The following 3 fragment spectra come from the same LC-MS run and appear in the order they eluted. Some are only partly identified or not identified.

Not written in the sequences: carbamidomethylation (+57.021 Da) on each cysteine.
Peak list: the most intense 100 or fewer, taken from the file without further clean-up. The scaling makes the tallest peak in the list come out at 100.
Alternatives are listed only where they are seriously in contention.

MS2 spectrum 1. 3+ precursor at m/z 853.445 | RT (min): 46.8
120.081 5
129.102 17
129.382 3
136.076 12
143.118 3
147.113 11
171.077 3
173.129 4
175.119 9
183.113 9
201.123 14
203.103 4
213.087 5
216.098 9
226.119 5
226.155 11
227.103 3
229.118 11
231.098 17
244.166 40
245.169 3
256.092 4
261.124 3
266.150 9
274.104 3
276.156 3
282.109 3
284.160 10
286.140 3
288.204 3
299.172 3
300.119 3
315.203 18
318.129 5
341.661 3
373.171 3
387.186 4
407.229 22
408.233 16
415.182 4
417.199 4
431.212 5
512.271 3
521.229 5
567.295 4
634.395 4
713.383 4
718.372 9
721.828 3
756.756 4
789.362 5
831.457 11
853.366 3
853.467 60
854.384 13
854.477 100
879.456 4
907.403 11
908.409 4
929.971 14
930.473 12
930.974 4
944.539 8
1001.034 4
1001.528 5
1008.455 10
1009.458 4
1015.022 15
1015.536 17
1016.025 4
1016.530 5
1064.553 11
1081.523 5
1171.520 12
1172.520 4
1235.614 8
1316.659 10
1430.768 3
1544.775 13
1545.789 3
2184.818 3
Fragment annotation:
244.166	y2
315.203	y3
129.102	y1-H2O
1015.022	y19++
929.971	y17++
201.123	b2
1544.775	y14
930.473	y17++ iso1
226.155	y2-H2O
1064.553	y20++
147.113	y1
284.160	b3-H2O
1316.659	y12
183.113	b2-H2O
431.212	b4
1001.528	y9
318.129	STE internal
173.129	a2
387.186	TEVG internal
417.199	STEV internal
930.974	y17++ iso2
879.456	y16++
1545.789	y14 iso1
245.169	y2 iso1
512.271	b5-H2O
286.140	EVG internal
300.119	STE-H2O internal
Hits:
- ISTEVGITNVDLS(fo)TVDKDQSIAPK (prob. 0.25)
- ISTEVGITNVDLST(fo)VDKDQSIAPK (prob. 0.10)
The peaks do not settle the modification site.

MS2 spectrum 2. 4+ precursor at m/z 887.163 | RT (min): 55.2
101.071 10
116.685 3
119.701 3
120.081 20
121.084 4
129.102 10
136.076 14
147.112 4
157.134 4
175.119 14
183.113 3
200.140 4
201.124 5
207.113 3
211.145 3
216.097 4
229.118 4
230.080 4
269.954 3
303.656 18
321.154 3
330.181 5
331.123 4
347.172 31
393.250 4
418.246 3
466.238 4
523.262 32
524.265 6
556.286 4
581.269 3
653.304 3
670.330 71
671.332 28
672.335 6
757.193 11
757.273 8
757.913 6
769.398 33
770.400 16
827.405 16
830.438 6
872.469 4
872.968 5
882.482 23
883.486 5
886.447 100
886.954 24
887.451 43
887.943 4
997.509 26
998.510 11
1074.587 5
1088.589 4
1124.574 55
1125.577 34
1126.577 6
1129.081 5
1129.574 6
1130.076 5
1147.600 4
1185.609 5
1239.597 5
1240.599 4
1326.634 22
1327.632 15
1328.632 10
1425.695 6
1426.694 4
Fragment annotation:
670.330	y5
769.398	y6
523.262	y4
671.332	y5 iso1
997.509	y8
882.482	y7
120.081	F immonium
770.400	y6 iso1
175.119	y1
136.076	Y immonium
998.510	y8 iso1
101.071	Q immonium
524.265	y4 iso1
672.335	y5 iso2
883.486	y7 iso1
201.124	b2
330.181	b3-H2O
121.084	F immonium iso1
229.118	LD internal
331.123	DNT internal
466.238	y3
216.097	TN internal
653.304	y5-NH3
321.154	y2-NH3
183.113	b2-H2O
Hits:
- ISFYM(ox)TNYGEEGTHVGSAAALDNTDLVFGQYR at M+3 (prob. 0.90)
PTMs: oxidation on M5
Formula: C156H228N40O53S
Source protein: 2-oxoisovalerate dehydrogenase subunit alpha, mitochondrial (BCKDHA, P12694)

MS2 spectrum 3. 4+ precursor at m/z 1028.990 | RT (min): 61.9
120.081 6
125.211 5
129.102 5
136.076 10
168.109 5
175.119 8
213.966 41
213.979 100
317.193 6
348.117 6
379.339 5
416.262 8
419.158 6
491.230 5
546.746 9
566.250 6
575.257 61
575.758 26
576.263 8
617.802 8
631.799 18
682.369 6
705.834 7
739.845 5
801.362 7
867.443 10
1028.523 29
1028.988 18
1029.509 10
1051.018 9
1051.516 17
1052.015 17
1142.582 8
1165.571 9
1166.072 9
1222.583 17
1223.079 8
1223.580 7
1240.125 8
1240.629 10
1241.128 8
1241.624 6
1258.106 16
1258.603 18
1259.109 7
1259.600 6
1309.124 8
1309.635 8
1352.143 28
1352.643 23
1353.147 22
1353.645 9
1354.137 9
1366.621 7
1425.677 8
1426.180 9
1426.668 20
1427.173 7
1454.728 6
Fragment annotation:
575.257	b9++
1352.143	y24++
575.758	b9++ iso1
1352.643	y24++ iso1
1353.147	y24++ iso2
1258.603	y22++ iso1
631.799	b10++
1052.015	y18++ iso2
1051.516	y18++ iso1
1222.583	y21++
1258.106	y22++
867.443	y8
136.076	Y immonium
1426.180	y25++ iso1
546.746	b8++
1051.018	y18++
1353.645	y24++ iso3
175.119	y1
1223.079	y21++ iso1
1425.677	y25++
576.263	b9++ iso2
801.362	b6
1223.580	y21++ iso2
1259.109	y22++ iso2
120.081	F immonium
1259.600	y22++ iso3
682.369	y6
566.250	b9-H2O++
317.193	y3
739.845	b12-H2O++
Hits:
- RQDHTYYQGLFSTADLDSMLRNEEVQFGQHLDAAR at M+1 (prob. 0.90)
PTMs: none
Formula: C177H267N53O59S
Source protein: Ribosomal oxygenase 1 (RIOX1, Q9H6W3)

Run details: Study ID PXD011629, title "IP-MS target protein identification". Experimental condition: material: SDS-PAGE gel band of immunoprecipitate; treatment: immunoprecipitation with monoclonal antibody; extract: antibody pull-down, in-gel digest. enzyme=trypsin. Tandem mass spectra were obtained by HCD.